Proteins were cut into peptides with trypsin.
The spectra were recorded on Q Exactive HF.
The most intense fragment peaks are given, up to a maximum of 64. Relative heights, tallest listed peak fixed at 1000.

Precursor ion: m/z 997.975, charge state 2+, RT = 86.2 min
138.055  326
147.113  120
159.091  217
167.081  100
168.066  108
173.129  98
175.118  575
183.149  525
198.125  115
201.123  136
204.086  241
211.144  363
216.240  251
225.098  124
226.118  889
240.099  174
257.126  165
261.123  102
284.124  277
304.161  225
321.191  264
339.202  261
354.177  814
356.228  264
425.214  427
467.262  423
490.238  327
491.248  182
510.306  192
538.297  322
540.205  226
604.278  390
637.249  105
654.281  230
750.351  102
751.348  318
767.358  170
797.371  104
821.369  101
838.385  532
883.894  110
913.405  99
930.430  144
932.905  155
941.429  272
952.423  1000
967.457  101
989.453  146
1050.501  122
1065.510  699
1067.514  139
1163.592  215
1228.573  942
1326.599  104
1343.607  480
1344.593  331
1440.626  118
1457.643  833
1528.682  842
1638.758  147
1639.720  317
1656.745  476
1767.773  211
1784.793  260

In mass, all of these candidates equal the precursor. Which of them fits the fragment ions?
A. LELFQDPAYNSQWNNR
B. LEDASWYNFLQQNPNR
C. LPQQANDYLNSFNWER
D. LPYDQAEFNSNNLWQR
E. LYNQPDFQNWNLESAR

Choose C, LPQQANDYLNSFNWER. Matched b and y fragment ions: 3 for A, 2 for B, 21 for C, 4 for D and 2 for E.

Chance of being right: 99%
Annotated peaks:
* 175.118 = y1+
* 304.161 = y2+
* 490.238 = y3+
* 604.278 = y4+
* 751.348 = y5+
* 838.385 = y6+
* 952.423 = y7+
* 1065.510 = y8+
* 1228.573 = y9+
* 1343.607 = y10+
* 1457.643 = y11+
* 1528.682 = y12+
* 1656.745 = y13+
* 1784.793 = y14+
* 941.429 = y15++
* 211.144 = b2+
* 339.202 = b3+
* 467.262 = b4+
* 538.297 = b5+
* 767.358 = b7+
* 930.430 = b8+
* 1440.626 = y11-NH3+
* 1639.720 = y13-NH3+
* 1767.773 = y14-NH3+
* 883.894 = y14-H2O++
* 932.905 = y15-NH3++
* 321.191 = b3-H2O+
* 750.351 = b7-NH3+
* 913.405 = b8-NH3+
* 183.149 = a2+
* 510.306 = a5+
* 989.453 = parent-NH3++
* 198.125 = internal-PQ-CO
* 226.118 = internal-PQ
* 257.126 = internal-QQ
* 354.177 = internal-PQQ
* 425.214 = internal-PQQA
* 654.281 = internal-PQQAND
* 159.091 = W immonium